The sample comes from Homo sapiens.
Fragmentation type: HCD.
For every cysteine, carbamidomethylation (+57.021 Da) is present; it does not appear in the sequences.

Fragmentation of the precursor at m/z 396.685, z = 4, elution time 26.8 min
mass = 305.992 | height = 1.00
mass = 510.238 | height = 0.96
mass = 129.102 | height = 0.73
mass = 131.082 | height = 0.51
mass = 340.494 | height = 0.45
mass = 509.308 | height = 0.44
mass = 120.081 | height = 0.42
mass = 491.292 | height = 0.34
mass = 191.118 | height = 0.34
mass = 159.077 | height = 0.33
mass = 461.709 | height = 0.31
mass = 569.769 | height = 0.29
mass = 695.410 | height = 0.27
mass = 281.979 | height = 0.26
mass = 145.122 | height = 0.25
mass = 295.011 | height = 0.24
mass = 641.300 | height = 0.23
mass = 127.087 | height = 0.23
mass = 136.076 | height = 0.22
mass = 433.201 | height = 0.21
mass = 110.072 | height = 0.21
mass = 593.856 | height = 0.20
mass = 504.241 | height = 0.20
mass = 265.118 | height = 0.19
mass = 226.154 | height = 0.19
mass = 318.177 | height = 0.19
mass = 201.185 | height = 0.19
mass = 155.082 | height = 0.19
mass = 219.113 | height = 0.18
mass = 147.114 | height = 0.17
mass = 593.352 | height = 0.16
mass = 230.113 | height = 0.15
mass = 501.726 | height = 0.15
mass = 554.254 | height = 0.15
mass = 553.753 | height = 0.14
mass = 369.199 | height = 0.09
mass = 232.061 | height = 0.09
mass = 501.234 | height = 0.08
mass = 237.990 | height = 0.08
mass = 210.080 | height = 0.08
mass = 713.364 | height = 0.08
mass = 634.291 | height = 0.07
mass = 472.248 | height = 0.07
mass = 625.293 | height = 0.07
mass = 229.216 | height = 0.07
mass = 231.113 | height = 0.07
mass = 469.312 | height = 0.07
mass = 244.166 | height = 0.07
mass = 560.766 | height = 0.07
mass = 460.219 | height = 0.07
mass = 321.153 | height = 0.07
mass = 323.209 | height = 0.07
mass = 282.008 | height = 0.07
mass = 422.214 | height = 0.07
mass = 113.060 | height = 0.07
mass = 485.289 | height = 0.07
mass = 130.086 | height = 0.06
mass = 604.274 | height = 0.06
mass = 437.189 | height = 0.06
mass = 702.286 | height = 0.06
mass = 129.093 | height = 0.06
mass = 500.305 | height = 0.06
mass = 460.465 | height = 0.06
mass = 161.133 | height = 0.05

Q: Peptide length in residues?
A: It has 16 residues.

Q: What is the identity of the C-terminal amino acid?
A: Lysine (K)

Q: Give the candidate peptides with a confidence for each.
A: SAAFTSPGSHHAN(deam)GNK [98%]

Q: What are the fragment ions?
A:
y1: 147.114
y2++: 131.082
y3: 318.177
y4: 433.201
y5: 504.241
y6: 641.300
y6++: 321.153
y9++: 461.709
y10++: 510.238
y10+++: 340.494
y11++: 553.753
y12++: 604.274
b2: 159.077
b3: 230.113
y1-H2O: 129.102
y1-NH3: 130.086
y10-H2O++: 501.234
y10-NH3++: 501.726
b5-H2O: 460.219
H immonium: 110.072
F immonium: 120.081
y11++ isotope: 554.254

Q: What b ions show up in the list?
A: b2 and b3.

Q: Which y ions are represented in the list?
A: y1, y2, y3, y4, y5, y6, y9, y10, y11 and y12.

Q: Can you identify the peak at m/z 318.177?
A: The peak at m/z 318.177 is y3: the last 3 residues (GNK), charge 1+.